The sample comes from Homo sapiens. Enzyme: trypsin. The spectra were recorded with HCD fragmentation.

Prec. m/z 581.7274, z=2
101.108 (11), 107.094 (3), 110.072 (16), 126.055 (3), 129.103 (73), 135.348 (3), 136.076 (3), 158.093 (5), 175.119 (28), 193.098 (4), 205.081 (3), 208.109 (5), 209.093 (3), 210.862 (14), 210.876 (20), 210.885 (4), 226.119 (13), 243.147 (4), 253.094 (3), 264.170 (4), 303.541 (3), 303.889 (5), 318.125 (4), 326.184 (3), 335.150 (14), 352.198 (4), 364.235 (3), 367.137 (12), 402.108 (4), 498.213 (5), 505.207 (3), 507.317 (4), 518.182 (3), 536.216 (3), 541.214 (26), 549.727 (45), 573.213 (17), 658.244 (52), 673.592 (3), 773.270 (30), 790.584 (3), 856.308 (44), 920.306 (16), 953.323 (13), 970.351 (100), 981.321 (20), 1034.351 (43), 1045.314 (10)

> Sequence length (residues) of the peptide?
The peptide has 8 residues.

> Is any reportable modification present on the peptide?
The answer is yes: oxidation on M3, carbamidomethylation on C5 and carbamidomethylation on C7.

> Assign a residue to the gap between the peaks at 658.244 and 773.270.
Taking the difference yields 115.026, in agreement with aspartate (D), residue mass 115.027.

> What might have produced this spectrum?
KNM(+15.99)DC(+57.02)YC(+57.02)R (near certain)

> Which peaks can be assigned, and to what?
175.119  y1
335.150  y2
498.213  y3
658.244  y4
773.270  y5
920.306  y6
1034.351  y7
243.147  b2
505.207  b4
158.093  y1-NH3
318.125  y2-NH3
856.308  y6-CH4SO
970.351  y7-CH4SO
226.119  b2-NH3
326.184  b3-CH4SO
101.108  a1
549.727  precursor-CH4SO²⁺
573.213  precursor-NH3²⁺
136.076  imm Y